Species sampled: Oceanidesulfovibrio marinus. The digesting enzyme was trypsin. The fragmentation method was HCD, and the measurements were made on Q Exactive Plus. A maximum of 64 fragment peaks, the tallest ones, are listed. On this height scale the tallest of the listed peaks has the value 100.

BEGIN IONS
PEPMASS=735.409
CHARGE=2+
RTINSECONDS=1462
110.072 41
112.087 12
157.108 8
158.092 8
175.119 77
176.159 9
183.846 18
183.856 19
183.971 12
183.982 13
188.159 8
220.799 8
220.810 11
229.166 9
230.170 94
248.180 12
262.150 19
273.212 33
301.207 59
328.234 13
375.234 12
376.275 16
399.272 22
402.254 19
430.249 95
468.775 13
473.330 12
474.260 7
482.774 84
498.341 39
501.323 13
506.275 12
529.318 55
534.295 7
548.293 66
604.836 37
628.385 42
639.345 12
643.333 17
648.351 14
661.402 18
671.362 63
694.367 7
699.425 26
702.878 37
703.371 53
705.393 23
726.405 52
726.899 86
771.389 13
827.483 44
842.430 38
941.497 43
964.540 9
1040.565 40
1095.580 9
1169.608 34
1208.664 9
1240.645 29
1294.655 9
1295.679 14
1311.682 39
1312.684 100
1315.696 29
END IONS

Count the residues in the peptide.
Residue count: 11.

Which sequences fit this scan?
{"(tmt)-AEVVAQHMISR": 0.99}

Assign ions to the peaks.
{"175.119": "y(1)", "262.150": "y(2)", "375.234": "y(3)", "506.275": "y(4)", "643.333": "y(5)", "771.389": "y(6)", "842.430": "y(7)", "941.497": "y(8)", "1040.565": "y(9)", "1169.608": "y(10)", "301.207": "b(1)", "430.249": "b(2)", "529.318": "b(3)", "628.385": "b(4)", "699.425": "b(5)", "827.483": "b(6)", "964.540": "b(7)", "482.774": "b(7) 2+", "1095.580": "b(8)", "548.293": "b(8) 2+", "1208.664": "b(9)", "604.836": "b(9) 2+", "648.351": "b(10) 2+", "157.108": "y(1)-H2O", "158.092": "y(1)-NH3", "474.260": "b(7)-NH3 2+", "639.345": "b(10)-H2O 2+", "273.212": "a(1)", "402.254": "a(2)", "501.323": "a(3)", "726.405": "parent-H2O 2+", "726.899": "parent-NH3 2+", "110.072": "H immonium", "112.087": "R-NH3 immonium", "230.170": "cleaved tag"}

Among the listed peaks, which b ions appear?
b1, b2, b3, b4, b5, b6, b7, b8, b9 and b10.